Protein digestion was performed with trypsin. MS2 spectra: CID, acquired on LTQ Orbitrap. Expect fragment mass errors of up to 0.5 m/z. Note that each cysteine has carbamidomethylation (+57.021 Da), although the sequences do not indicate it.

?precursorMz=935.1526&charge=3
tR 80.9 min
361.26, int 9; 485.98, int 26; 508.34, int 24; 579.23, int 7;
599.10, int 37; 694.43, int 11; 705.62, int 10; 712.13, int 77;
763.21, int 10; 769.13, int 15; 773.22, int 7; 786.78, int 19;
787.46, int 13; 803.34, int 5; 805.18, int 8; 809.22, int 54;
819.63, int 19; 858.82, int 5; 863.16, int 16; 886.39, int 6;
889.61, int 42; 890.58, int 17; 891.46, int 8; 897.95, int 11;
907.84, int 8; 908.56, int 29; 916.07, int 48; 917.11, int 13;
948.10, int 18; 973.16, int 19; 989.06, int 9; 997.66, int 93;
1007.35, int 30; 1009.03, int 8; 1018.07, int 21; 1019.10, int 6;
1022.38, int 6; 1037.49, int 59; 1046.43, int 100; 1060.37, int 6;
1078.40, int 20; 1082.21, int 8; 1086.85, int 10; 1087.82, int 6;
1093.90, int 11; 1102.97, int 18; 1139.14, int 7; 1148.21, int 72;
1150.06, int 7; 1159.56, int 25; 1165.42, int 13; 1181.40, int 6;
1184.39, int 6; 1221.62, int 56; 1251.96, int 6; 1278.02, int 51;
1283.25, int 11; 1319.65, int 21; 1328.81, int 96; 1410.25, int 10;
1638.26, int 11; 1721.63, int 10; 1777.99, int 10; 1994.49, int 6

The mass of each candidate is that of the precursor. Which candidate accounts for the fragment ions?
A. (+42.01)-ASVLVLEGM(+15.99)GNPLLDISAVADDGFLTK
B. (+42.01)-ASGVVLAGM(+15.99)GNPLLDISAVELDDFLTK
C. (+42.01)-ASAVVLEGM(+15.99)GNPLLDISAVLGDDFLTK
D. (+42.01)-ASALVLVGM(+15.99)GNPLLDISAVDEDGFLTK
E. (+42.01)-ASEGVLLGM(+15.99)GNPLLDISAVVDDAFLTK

E. Ion types: b and y; matched: 2 for A, 3 for B, 16 for C, 5 for D and 23 for E.

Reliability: high, 99%
Peak assignments:
361.26: y3
485.98: b5
508.34: y4
579.23: y5
599.10: b6
705.62: b14^2+
712.13: b7
763.21: b15^2+
769.13: b8
809.22: y7
819.63: b16^2+
858.82: y16^2+
863.16: b17^2+
889.61: b18-H2O^2+
908.56: y8
916.07: y17^2+ or b9
948.10: b19^2+
973.16: b10
989.06: b20-H2O^2+
997.66: b20^2+
1007.35: y9
1009.03: y19-H2O^2+
1018.07: y19^2+
1037.49: y20-H2O^2+
1046.43: y20^2+
1060.37: y10-H2O
1078.40: y10
1093.90: y21-H2O^2+
1102.97: y21^2+
1148.21: b23^2+
1159.56: y22^2+
1165.42: y11
1184.39: b12
1221.62: b24^2+
1328.81: b26^2+